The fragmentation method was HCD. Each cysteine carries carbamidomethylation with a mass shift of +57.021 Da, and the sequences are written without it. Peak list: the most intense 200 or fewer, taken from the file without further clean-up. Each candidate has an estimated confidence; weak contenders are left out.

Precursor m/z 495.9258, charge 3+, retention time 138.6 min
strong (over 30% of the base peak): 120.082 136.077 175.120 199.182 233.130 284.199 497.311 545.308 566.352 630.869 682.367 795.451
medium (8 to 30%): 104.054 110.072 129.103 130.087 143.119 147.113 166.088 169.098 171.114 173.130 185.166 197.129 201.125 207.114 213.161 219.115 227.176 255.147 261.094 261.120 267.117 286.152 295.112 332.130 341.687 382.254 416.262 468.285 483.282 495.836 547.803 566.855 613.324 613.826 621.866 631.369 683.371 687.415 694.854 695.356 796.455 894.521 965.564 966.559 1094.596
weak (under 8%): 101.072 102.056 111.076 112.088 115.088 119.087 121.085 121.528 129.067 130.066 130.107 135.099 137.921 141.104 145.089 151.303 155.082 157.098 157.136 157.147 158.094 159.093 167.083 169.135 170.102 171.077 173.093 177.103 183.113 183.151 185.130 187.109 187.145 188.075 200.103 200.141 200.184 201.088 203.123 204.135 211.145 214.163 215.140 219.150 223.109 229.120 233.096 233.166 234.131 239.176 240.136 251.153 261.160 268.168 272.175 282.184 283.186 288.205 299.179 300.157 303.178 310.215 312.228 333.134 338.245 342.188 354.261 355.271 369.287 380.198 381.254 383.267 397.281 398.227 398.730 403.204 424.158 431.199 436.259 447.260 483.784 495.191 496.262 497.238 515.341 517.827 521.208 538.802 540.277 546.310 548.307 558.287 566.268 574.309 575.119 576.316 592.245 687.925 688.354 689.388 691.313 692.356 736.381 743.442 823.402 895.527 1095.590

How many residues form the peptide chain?
12 residues in total.

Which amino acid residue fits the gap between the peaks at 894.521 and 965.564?
The spacing of 71.043 matches alanine (A), whose residue mass is 71.037.

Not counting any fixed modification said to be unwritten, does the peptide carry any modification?
No.

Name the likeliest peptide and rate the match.
- PYMEAVIHEIQR (confidence 99%)

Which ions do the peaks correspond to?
[(101.07, "imm. Q"), (102.06, "imm. E"), (104.05, "imm. M"), (110.07, "imm. H"), (111.08, "imm. H isotope"), (112.09, "imm. R-NH3"), (136.08, "imm. Y"), (158.09, "y1-NH3"), (175.12, "y1"), (233.13, "a2"), (234.13, "a2 isotope"), (284.20, "internal-AVI"), (286.15, "y2-NH3"), (300.16, "internal-EAV"), (303.18, "y2"), (332.13, "internal-MEA"), (333.13, "internal-MEA isotope"), (341.69, "y5++"), (342.19, "y5++ isotope"), (380.20, "internal-IHE"), (398.23, "y6++"), (398.73, "y6++ isotope"), (416.26, "y3"), (424.16, "internal-YME"), (431.20, "internal-MEAV"), (483.28, "y8++"), (483.78, "y8++ isotope"), (495.19, "internal-YMEA"), (521.21, "b4"), (538.80, "y9-H2O++"), (545.31, "y4"), (546.31, "y4 isotope"), (547.80, "y9++"), (548.31, "y9++ isotope"), (592.25, "b5"), (613.32, "y10++"), (613.83, "y10++ isotope"), (682.37, "y5"), (683.37, "y5 isotope"), (691.31, "b6"), (694.85, "y11++"), (695.36, "y11++ isotope"), (795.45, "y6"), (796.46, "y6 isotope"), (894.52, "y7"), (895.53, "y7 isotope"), (965.56, "y8"), (1094.60, "y9"), (1095.59, "y9 isotope")]